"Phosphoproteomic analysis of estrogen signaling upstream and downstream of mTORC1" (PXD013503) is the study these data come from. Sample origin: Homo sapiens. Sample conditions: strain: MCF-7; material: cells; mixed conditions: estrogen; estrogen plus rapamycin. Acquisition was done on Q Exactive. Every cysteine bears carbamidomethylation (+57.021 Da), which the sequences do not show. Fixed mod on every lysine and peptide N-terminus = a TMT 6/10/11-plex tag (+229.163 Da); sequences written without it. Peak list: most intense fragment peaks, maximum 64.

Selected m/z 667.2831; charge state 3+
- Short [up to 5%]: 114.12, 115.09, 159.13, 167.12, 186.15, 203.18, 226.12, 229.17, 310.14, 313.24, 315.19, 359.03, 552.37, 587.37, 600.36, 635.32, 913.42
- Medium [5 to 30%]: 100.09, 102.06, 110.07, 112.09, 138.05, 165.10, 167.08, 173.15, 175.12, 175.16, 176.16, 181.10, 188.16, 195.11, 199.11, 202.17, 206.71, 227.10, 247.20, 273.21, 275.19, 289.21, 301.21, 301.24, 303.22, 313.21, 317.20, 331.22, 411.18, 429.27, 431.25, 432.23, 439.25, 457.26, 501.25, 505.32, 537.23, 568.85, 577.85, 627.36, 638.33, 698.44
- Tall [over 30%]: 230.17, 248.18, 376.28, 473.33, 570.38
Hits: {"T(ph)CT(ph)LY(ph)GHQPPK": "90%"}
Modifications: phosphorylation on T1, phosphorylation on T3 and phosphorylation on Y5
Chemical formula: C73[13C]8H131N18[15N]2O30P3S
Monoisotopic mass: 1998.8483 Da
Precursor mass error: -10.4 ppm
Precursor neutral mass: 1998.827 Da
Labelled peaks: 110.07 [immonium H] | 230.17 [intact tag] | 376.28 [y1] | 411.18 [b1] | 473.33 [y2] | 552.37 [y3-H2O] | 570.38 [y3] | 698.44 [y4]